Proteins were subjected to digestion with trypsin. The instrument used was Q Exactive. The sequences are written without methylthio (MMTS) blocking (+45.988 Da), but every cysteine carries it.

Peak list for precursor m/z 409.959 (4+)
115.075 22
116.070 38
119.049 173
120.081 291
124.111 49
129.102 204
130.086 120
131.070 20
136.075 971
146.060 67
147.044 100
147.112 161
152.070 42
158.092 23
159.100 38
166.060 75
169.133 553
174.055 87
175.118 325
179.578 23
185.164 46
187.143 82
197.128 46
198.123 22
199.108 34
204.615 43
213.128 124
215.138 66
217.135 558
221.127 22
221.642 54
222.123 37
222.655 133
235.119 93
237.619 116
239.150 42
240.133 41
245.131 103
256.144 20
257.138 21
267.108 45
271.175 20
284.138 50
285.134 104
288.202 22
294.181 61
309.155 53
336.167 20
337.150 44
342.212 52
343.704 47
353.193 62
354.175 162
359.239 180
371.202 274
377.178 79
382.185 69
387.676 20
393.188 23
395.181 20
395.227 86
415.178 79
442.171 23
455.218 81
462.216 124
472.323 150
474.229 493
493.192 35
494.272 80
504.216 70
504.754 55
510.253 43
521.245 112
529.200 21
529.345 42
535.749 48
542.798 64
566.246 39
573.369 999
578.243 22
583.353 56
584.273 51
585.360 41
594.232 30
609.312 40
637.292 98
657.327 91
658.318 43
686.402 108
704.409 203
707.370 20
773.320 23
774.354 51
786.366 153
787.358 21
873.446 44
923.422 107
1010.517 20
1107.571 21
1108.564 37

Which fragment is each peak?
147.112 y1 | 294.181 y2 | 395.227 y3 | 510.253 y4 | 657.327 y5 | 786.366 y6 | 923.422 y7 | 462.216 y7²⁺ | 535.749 y8²⁺ | 584.273 y9²⁺ | 371.202 b3 | 129.102 y1-H2O | 130.086 y1-NH3 | 239.150 b2-H2O | 240.133 b2-NH3 | 120.081 b2-H2O²⁺ | 353.193 b3-H2O | 354.175 b3-NH3

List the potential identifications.
KQNVPFHEFDTFK
Confidence: confident
Also possible: none in contention
Probable co-eluting peptide: YPHFQVHYVVHYPSDR, charge 5, m/z 409.60; its peaks: 175.118 y1 | 377.178 y3 | 474.229 y4 | 637.292 y5 | 774.354 y6